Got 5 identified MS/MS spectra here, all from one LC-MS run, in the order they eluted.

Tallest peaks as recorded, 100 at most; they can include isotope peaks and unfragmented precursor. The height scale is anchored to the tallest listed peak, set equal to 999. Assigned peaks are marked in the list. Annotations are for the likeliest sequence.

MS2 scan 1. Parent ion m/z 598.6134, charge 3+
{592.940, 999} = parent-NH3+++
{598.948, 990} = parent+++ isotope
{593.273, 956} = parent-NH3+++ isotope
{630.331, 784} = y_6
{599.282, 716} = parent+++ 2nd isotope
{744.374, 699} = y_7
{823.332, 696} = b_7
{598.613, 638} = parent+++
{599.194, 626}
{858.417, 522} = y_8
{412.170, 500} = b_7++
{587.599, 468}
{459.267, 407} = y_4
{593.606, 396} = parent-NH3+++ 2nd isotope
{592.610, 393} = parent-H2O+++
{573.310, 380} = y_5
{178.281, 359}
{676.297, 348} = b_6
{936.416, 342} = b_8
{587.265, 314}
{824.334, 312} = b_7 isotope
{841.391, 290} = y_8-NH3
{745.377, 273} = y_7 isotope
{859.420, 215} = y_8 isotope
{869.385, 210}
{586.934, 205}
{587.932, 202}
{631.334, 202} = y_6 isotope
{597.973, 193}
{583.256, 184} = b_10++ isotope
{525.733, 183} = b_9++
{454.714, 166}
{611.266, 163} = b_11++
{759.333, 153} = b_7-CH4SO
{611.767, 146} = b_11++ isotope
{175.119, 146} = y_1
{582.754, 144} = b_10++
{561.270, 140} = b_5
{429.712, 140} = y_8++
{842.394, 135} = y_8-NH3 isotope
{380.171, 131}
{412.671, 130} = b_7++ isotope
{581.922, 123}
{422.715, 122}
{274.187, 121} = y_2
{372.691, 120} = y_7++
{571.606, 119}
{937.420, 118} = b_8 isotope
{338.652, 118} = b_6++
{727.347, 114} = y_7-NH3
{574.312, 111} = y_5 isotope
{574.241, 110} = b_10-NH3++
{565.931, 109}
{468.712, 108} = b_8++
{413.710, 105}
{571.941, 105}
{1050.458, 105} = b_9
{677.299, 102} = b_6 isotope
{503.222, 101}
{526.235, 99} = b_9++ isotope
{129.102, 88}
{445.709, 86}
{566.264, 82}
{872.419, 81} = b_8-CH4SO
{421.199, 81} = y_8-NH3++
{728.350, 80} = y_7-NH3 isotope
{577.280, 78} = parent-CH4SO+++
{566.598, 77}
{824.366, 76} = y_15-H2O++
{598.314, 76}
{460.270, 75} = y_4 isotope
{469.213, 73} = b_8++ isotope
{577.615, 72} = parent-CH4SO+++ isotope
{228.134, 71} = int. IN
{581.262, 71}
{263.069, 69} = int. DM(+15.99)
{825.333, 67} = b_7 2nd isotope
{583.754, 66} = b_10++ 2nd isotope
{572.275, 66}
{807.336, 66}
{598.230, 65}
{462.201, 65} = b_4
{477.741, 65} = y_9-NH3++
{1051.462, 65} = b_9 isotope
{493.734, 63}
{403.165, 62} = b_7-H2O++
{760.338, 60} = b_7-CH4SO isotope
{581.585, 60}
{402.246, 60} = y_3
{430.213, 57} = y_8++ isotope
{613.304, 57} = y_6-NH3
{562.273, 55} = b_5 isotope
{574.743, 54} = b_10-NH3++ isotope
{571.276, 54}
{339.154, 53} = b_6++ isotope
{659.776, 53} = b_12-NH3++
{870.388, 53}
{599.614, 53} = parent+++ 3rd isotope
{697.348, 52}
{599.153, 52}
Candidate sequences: {"KGEM(+15.99)VDM(+15.99)INNGNGQVR": "99%"}
Mass error: -0.7 ppm
Bond coverage: 12 of 15
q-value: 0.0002
Protein: Large ribosomal subunit assembly factor BipA (bipA, O07631)
Residues whose order the peaks leave open: K1-M4

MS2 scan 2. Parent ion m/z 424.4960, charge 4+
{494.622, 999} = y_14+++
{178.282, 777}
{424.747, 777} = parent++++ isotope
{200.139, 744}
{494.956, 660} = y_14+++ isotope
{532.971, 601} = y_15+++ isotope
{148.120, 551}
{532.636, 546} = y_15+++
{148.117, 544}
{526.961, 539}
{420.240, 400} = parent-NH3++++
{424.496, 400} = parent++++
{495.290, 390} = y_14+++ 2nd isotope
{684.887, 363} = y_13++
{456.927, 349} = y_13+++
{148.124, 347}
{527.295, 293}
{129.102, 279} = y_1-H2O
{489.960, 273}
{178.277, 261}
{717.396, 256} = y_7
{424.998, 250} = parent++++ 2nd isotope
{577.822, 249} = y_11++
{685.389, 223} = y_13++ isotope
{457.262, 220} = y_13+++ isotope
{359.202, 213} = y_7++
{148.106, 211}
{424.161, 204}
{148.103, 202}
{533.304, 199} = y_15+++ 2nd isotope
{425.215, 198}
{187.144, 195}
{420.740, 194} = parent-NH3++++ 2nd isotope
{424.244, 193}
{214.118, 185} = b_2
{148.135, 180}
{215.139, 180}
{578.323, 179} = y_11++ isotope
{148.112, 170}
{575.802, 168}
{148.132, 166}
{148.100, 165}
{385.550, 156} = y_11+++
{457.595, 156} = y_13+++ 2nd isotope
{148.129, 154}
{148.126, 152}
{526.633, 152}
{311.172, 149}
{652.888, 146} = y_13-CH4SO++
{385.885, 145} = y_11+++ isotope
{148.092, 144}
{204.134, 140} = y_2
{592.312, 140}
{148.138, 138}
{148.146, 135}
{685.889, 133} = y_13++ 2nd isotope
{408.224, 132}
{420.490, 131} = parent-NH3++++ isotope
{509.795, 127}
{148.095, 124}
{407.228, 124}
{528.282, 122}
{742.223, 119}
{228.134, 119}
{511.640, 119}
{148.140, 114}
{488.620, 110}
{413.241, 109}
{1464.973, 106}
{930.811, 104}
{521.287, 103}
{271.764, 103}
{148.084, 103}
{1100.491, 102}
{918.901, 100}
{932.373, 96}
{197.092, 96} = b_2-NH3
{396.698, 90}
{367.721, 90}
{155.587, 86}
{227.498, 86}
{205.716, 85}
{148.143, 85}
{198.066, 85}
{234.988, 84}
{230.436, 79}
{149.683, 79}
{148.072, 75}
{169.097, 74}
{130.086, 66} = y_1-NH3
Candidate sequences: {"VNITIHTAKPGM(+15.99)VIGK": "90%"}
Mass error: -0.0 ppm
Bond coverage: 6 of 15
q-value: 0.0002
Protein: Small ribosomal subunit protein uS3 (rpsC, P21465)
Residues whose order the peaks leave open: T4-I5, H6-K9, P10-I14, G15-K16

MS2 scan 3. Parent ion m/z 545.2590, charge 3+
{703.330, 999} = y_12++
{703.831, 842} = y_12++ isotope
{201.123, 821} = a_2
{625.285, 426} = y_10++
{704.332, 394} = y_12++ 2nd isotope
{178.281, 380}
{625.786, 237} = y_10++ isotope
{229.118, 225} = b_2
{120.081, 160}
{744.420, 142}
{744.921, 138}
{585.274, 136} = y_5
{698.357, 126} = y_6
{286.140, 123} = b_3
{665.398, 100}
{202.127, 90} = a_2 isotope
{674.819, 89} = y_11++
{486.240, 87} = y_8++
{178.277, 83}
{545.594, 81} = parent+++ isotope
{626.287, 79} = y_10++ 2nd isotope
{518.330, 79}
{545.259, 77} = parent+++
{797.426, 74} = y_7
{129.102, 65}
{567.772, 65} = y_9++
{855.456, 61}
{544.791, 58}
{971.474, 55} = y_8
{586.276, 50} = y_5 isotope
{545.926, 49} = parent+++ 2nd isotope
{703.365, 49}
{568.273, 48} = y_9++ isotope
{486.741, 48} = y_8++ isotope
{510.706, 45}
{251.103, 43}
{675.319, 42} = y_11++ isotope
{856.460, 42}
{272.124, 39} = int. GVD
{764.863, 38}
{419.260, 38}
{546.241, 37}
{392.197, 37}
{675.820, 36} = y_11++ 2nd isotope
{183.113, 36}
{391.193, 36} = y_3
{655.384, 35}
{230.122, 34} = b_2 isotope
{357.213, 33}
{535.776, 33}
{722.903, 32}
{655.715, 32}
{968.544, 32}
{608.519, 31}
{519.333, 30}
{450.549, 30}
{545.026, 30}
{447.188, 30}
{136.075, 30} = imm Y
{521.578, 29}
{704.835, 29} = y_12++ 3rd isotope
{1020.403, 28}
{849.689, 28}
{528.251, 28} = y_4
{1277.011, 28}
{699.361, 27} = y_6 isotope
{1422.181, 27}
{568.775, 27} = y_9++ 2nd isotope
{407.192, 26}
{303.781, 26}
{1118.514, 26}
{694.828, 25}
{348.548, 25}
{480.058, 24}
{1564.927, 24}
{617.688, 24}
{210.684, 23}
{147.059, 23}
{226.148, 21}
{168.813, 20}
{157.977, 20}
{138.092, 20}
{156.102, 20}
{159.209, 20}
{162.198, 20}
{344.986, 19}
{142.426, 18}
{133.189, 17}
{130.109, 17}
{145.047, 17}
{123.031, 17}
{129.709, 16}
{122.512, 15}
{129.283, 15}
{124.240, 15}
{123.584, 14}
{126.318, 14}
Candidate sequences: {"DLGVDYC[+71.0371]VIGHSER": "90%"}
Protein: Triosephosphate isomerase (tpiA, P27876)

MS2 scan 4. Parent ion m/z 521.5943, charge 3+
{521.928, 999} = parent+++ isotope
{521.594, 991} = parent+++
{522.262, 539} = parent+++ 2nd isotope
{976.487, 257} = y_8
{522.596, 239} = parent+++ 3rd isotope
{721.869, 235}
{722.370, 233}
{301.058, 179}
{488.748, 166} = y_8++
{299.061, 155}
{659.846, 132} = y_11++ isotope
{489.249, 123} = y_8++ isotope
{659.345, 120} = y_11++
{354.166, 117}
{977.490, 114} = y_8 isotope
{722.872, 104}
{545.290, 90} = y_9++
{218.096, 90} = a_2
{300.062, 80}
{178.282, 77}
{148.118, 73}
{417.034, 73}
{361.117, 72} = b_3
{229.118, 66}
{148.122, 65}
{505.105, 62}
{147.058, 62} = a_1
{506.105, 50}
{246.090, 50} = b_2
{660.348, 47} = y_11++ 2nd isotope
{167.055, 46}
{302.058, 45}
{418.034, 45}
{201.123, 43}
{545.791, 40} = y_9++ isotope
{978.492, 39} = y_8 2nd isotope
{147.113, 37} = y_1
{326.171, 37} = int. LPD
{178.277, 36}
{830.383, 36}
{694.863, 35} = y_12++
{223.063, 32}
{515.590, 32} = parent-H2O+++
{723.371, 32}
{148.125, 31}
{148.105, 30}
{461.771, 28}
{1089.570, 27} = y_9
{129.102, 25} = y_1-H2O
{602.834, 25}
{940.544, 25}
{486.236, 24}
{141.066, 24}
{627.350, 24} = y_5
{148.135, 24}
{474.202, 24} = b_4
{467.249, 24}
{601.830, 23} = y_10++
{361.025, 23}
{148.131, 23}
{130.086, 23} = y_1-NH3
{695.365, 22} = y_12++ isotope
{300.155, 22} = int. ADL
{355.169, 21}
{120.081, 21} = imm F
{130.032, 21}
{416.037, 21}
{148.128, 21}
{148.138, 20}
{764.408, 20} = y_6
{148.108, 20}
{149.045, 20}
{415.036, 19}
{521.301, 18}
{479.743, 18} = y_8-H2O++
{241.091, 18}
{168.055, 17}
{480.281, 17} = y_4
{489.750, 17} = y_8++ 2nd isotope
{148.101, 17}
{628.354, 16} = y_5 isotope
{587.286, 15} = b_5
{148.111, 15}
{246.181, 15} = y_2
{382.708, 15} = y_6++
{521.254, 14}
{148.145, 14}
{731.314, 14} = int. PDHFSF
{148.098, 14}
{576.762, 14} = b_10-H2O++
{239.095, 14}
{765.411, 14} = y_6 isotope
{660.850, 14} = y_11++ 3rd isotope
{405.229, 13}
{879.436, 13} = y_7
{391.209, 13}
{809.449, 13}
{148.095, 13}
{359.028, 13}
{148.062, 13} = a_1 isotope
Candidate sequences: {"C[+71.0371]ADLLPDHFSFVK": "90%"}
Protein: Chaperone protein HtpG (htpG, P46208)

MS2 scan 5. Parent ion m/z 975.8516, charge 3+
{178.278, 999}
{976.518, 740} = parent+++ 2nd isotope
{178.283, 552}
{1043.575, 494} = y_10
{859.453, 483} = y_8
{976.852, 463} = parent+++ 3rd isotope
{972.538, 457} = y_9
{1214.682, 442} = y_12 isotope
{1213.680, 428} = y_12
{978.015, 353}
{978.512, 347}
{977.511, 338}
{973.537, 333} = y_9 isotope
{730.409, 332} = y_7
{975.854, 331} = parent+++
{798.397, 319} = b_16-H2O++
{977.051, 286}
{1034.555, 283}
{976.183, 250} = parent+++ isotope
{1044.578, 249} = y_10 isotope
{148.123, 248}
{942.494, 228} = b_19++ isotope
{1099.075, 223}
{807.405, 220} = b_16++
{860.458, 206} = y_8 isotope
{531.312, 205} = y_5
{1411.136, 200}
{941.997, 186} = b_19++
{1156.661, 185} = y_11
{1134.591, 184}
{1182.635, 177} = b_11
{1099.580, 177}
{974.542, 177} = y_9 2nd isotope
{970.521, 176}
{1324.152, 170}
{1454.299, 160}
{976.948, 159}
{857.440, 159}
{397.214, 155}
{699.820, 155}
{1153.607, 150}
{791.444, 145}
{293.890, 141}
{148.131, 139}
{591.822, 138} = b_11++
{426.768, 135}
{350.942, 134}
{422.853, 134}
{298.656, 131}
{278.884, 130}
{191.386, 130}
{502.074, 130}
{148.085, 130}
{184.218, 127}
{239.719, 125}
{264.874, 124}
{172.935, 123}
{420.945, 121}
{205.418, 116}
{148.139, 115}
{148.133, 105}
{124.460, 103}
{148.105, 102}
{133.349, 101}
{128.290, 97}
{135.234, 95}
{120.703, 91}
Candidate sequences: {"SKNETPDALLIASGSEVGLAIEAQAELAK": "90%"}
Mass error: -0.4 ppm
Bond coverage: 9 of 28
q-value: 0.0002
Protein: Transketolase (tkt, P45694)
Residues whose order the peaks leave open: S1-I11, A12-E16, A23-Q24, A25-K29

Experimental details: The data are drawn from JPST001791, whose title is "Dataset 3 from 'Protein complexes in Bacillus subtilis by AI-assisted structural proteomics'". The sample was taken from Bacillus subtilis subsp. subtilis str. 168. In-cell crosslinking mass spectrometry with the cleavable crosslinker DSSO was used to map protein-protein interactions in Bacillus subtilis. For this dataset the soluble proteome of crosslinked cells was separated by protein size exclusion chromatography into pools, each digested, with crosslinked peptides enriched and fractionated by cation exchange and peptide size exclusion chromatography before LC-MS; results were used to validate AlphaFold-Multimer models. Sample details: strain: 168; material: cells, soluble proteome; treatment: in-cell crosslinking with DSSO; extract: crosslinked peptides enriched by cation exchange and size exclusion chromatography. Digestion of the proteins employed trypsin. For these measurements the instrument was Orbitrap Fusion Lumos.